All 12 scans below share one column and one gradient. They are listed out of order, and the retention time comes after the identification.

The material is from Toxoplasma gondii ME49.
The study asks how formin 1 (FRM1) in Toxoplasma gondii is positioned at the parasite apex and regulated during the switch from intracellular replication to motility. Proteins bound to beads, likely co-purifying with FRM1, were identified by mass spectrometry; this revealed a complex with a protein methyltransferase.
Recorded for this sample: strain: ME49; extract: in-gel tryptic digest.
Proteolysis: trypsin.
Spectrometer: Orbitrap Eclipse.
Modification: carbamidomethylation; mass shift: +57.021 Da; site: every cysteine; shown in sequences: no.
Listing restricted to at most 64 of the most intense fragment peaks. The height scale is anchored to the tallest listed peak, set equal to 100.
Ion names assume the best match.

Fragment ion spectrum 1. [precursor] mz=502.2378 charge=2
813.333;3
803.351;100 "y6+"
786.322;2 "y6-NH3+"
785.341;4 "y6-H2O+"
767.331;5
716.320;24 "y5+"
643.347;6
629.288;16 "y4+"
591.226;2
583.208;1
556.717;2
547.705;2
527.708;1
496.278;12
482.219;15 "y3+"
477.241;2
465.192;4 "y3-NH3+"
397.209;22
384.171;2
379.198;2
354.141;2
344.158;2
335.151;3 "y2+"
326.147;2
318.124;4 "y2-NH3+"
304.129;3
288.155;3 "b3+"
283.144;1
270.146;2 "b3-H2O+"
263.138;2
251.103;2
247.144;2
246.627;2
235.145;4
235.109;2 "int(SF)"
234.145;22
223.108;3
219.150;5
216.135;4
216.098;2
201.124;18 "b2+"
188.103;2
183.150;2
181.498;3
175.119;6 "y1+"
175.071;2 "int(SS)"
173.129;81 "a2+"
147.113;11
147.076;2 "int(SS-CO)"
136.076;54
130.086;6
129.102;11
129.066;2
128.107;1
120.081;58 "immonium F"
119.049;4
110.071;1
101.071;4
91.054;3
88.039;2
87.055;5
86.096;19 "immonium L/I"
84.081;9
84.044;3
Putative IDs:
  SLSSFFCR [0.99]
Eluted at 64.3 min

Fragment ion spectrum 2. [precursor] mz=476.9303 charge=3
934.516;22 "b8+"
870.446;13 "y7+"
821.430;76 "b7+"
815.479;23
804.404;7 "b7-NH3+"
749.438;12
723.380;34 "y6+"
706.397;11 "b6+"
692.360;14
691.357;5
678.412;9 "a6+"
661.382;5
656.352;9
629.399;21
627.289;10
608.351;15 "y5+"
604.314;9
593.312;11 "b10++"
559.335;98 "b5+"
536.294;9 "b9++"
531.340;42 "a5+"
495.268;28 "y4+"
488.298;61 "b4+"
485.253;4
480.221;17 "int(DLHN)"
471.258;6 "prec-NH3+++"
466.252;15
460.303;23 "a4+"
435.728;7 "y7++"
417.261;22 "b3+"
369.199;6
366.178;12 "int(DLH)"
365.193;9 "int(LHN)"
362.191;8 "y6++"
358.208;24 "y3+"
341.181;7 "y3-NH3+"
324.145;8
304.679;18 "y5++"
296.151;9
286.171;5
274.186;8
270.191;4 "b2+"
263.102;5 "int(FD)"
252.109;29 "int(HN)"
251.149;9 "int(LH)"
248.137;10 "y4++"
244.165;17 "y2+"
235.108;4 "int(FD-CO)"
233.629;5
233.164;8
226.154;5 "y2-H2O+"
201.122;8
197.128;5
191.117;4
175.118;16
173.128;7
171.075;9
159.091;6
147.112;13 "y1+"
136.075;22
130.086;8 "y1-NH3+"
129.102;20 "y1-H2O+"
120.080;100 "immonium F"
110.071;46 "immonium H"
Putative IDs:
  RLFAAFDLHNPK [0.99]
Eluted at 54.5 min

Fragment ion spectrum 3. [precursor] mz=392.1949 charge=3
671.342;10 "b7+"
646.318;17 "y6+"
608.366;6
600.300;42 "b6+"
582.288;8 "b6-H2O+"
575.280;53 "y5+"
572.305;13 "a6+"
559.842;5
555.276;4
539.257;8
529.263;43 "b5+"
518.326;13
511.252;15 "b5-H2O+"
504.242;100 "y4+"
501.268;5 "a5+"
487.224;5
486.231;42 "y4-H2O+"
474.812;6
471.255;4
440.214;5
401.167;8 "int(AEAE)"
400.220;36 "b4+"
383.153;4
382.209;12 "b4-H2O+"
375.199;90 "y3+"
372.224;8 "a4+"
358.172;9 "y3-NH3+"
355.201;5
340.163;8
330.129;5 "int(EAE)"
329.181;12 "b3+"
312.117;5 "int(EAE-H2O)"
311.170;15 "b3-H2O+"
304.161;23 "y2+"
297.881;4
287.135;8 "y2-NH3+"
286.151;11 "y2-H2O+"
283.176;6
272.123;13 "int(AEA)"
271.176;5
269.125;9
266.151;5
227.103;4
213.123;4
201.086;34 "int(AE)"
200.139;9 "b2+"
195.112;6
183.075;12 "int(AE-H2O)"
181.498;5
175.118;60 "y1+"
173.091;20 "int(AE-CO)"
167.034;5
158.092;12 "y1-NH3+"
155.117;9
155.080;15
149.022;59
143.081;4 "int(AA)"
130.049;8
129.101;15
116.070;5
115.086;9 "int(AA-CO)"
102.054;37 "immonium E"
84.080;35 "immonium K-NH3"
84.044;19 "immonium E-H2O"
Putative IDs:
  KAEAEAAEAER [0.99]
Eluted at 11.1 min

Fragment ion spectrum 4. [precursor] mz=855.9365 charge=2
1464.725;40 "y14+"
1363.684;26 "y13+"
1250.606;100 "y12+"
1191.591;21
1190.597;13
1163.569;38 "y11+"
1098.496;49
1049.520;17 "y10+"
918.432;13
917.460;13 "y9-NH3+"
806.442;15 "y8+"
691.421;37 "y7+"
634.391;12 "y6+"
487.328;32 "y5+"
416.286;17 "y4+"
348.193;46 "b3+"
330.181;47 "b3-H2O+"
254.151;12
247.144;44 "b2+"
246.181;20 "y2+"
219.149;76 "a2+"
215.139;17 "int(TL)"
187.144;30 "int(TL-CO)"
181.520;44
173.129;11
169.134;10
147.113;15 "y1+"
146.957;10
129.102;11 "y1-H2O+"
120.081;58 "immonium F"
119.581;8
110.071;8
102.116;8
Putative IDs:
  FVTLSNDQDGFAAVVK [0.99]
Eluted at 79.2 min

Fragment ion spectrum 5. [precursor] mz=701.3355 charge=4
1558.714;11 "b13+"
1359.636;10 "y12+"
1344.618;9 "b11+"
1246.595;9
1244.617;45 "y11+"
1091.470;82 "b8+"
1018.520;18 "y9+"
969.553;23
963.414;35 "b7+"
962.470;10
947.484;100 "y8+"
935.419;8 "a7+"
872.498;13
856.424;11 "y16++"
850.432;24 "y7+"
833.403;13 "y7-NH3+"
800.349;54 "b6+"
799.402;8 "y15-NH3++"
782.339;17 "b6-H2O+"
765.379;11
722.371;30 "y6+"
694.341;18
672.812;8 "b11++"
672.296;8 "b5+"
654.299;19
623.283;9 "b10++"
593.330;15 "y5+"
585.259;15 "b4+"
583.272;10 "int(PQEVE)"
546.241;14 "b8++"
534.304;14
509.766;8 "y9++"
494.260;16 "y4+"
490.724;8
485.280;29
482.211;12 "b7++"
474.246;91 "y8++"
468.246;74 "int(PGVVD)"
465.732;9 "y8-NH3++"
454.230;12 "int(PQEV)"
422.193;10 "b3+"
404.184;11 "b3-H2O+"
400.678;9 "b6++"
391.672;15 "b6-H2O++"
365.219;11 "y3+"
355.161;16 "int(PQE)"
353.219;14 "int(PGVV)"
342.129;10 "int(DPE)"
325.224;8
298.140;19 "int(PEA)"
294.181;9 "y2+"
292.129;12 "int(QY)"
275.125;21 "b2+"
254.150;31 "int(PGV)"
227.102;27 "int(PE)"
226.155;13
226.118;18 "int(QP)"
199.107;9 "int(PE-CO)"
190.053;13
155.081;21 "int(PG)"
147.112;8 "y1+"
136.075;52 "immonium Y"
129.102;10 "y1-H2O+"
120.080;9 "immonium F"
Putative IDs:
  HHFYSQYQPGVVDPEAPQEVEAFK [0.99]
Eluted at 68.9 min

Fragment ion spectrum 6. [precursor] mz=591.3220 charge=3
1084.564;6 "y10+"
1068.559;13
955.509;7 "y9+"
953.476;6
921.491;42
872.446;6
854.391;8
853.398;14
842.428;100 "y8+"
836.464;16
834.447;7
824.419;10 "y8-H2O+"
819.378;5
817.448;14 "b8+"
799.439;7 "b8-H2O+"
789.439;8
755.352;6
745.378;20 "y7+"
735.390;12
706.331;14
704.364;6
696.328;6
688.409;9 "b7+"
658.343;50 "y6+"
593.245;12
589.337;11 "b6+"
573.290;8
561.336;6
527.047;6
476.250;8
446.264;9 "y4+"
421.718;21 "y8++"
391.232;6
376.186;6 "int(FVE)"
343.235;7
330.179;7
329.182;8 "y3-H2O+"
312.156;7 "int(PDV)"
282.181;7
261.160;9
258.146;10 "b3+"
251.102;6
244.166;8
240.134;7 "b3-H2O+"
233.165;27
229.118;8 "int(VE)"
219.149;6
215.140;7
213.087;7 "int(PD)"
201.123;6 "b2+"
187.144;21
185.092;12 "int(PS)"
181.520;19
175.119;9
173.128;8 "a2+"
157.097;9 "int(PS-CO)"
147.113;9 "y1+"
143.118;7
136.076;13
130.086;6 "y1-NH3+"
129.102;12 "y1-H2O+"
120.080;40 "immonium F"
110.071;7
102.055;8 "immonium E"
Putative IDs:
  LSGIAFVELPSPDVAEK [0.99]
Likely also present: FMQSPVEVFIDDESK, 3+, precursor 590.95. Ions: y5+ 593.245, y6+ 706.331, b7+ 819.378, y7+ 853.398
Eluted at 92.5 min

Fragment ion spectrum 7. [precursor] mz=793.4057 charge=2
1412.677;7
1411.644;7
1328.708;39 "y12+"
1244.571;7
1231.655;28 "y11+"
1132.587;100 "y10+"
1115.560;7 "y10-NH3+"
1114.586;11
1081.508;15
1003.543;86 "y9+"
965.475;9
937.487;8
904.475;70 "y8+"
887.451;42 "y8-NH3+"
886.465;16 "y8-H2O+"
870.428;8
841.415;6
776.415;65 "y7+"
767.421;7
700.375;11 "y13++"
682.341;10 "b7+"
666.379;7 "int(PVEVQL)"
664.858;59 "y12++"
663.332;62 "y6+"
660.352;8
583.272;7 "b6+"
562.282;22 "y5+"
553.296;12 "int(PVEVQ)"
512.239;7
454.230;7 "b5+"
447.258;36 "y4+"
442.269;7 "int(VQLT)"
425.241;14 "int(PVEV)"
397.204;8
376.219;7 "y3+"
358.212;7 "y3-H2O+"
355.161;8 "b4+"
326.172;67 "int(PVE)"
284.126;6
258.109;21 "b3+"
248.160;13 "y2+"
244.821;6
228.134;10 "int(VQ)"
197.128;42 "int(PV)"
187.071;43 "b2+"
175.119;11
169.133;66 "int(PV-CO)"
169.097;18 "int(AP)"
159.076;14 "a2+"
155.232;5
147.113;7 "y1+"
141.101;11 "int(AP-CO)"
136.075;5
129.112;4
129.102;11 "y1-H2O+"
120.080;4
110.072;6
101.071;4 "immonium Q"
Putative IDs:
  GEAPVEVQLTDAQTK [0.99]
Eluted at 51.4 min

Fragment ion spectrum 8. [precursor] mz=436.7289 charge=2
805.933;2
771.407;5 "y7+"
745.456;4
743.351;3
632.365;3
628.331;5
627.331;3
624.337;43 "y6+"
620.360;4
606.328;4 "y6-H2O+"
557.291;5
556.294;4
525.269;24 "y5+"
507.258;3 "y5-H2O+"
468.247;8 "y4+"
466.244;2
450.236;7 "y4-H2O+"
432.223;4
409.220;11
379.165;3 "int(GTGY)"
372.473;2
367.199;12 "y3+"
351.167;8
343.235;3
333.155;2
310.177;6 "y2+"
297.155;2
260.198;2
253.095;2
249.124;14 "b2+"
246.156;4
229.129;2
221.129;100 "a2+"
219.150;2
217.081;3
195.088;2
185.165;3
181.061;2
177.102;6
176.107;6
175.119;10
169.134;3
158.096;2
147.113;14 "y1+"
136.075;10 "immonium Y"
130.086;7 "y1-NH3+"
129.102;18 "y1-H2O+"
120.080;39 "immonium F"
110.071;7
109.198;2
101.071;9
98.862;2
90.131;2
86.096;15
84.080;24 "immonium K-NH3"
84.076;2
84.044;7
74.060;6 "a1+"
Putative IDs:
  TFVGTGYK [0.99]
Eluted at 23.6 min

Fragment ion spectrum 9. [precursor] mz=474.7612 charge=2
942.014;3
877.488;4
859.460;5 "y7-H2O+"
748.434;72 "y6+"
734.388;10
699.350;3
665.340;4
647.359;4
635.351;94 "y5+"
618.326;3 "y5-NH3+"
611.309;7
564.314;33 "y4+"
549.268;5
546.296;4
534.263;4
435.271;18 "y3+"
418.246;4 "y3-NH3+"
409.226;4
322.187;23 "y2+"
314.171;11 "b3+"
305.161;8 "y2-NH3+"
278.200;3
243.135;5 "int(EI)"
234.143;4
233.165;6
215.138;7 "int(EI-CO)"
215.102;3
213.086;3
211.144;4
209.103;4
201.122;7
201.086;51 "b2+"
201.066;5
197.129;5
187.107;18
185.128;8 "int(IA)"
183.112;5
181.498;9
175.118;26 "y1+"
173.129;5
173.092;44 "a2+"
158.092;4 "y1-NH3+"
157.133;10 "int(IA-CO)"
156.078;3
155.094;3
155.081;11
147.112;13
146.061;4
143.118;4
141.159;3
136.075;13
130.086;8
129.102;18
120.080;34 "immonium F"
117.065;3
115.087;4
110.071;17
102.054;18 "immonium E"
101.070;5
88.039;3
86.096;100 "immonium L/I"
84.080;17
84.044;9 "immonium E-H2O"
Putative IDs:
  AEIAELFR [0.99]
Eluted at 67.2 min

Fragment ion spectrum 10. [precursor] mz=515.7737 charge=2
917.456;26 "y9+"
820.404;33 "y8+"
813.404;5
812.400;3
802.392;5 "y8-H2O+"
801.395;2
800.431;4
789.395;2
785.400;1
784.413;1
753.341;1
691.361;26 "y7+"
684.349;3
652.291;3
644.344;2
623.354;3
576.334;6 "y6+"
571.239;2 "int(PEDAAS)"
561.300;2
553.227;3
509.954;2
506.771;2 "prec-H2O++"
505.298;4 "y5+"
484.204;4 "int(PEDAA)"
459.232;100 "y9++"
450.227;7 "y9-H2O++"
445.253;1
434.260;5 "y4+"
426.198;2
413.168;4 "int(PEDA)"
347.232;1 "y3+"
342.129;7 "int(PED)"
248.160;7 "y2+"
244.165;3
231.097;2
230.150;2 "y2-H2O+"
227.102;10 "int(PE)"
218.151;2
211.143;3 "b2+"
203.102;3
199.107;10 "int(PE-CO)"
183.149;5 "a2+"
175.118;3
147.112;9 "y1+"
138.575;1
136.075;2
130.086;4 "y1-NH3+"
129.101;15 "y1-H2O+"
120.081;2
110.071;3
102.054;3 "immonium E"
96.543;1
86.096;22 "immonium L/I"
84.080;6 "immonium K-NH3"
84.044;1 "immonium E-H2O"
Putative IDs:
  IPEDAASVTK [0.99]
Eluted at 22.1 min

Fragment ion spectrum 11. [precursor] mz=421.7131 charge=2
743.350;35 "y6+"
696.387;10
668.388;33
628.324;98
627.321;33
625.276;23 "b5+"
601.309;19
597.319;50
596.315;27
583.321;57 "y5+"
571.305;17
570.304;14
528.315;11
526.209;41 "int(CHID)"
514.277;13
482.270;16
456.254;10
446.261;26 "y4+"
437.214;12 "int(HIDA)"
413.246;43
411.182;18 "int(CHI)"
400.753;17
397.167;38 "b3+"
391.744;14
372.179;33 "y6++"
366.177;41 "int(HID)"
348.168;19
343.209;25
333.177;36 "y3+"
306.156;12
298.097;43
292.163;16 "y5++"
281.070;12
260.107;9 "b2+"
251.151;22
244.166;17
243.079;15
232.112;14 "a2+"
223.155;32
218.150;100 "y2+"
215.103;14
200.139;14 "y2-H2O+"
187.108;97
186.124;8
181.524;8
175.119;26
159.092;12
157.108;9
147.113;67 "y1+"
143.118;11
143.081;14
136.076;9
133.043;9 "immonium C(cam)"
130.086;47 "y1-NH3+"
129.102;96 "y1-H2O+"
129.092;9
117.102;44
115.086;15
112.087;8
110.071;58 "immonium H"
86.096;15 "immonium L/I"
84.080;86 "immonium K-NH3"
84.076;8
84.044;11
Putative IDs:
  VCHIDAK [0.99]
Eluted at 11.5 min

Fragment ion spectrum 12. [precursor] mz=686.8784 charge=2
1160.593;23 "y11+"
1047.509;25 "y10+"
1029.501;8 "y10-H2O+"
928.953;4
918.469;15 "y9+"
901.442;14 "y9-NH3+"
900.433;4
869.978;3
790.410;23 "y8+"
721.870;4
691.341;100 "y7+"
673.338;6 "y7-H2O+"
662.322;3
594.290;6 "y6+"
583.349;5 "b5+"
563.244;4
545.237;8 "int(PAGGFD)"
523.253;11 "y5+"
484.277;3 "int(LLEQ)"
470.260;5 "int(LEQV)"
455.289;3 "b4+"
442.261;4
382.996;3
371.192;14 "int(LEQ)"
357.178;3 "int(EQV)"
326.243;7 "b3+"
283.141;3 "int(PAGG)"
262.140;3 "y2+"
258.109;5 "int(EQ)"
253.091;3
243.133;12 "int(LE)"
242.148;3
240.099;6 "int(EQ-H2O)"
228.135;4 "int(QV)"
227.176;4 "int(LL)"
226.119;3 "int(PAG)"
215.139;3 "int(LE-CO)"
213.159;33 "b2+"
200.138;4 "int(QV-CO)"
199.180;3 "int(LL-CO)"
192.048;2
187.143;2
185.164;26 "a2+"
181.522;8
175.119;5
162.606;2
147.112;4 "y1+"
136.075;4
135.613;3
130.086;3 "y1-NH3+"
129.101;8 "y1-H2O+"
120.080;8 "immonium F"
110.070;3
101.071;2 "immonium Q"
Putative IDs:
  VLLEQVPAGGFDK [0.99]
Eluted at 68.2 min